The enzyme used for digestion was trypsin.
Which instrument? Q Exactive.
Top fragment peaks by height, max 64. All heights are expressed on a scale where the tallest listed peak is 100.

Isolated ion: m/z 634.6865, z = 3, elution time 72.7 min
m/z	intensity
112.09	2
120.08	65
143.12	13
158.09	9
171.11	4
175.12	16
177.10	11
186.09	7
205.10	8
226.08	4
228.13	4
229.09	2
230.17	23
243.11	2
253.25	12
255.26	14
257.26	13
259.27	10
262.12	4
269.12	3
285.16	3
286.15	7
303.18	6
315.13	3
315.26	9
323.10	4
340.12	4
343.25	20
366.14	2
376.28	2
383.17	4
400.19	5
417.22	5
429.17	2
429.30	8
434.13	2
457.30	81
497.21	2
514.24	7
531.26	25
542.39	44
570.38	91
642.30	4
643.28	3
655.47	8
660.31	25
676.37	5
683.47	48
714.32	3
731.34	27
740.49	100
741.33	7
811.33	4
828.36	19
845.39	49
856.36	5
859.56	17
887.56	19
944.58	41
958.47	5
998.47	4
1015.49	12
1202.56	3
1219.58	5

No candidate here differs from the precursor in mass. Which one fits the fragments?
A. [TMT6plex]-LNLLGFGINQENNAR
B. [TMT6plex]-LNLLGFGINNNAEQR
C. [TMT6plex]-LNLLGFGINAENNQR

[TMT6plex]-LNLLGFGINAENNQR, option C. The b and y ions that match come to 13 for A, 14 for B and 17 for C.

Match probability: 99%
What each peak is: 175.12 -> y1 +R, 303.18 -> y2 +Q, 417.22 -> y3 +N, 531.26 -> y4 +N, 660.31 -> y5 +E, 731.34 -> y6 +A, 845.39 -> y7 +N, 958.47 -> y8 +I, 1015.49 -> y9 +G, 1219.58 -> y11 +GF, 343.25 -> b1 +[TMT6plex]-L, 457.30 -> b2 +N, 570.38 -> b3 +L, 683.47 -> b4 +L, 740.49 -> b5 +G, 887.56 -> b6 +F, 944.58 -> b7 +G, 158.09 -> y1-NH3, 286.15 -> y2-NH3, 400.19 -> y3-NH3, 514.24 -> y4-NH3, 642.30 -> y5-H2O, 643.28 -> y5-NH3, 714.32 -> y6-NH3, 828.36 -> y7-NH3, 998.47 -> y9-NH3, 1202.56 -> y11-NH3, 315.26 -> a1, 429.30 -> a2, 542.39 -> a3, 655.47 -> a4, 859.56 -> a6, 143.12 -> int(LG-CO), 171.11 -> int(LG), 177.10 -> int(GF-CO), 186.09 -> int(NA), 205.10 -> int(GF), 228.13 -> int(NL), 229.09 -> int(NN), 243.11 -> int(NQ), 262.12 -> int(GFG), 285.16 -> int(GIN), 315.13 -> int(NAE), 429.17 -> int(NAEN), 112.09 -> imm(R-NH3), 120.08 -> imm(F), 230.17 -> tag ion